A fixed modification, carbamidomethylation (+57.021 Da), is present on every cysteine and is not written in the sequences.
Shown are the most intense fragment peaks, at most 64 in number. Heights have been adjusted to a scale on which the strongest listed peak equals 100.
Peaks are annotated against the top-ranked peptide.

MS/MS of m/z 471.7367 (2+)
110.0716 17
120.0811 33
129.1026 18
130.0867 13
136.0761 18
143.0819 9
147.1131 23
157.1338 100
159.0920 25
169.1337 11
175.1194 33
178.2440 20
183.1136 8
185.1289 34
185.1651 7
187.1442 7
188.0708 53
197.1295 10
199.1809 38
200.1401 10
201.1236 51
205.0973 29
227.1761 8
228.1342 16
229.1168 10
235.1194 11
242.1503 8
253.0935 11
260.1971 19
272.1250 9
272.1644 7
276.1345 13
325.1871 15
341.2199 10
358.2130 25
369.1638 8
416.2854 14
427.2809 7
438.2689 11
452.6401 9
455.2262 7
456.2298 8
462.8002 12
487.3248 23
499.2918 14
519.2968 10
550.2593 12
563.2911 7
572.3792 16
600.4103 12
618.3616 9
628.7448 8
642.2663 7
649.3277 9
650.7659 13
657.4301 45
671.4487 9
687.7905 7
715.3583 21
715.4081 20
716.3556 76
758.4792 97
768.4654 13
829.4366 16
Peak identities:
m/z 110.0716: H immonium
m/z 159.0920: W immonium
m/z 205.0973: y1+
m/z 253.0935: b2+
m/z 276.1345: y2+
m/z 550.2593: b5-H2O+
m/z 649.3277: b6-H2O+
Peptide call: HDLTTVAW (toss-up)
Measured neutral mass: 941.459 Da

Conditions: The biological material was derived from Moorella thermoacetica ATCC 39073. The sample: strain: ATCC 39073. Cleaved with trypsin. Fragment spectra were generated by HCD and measured on Orbitrap Fusion Lumos.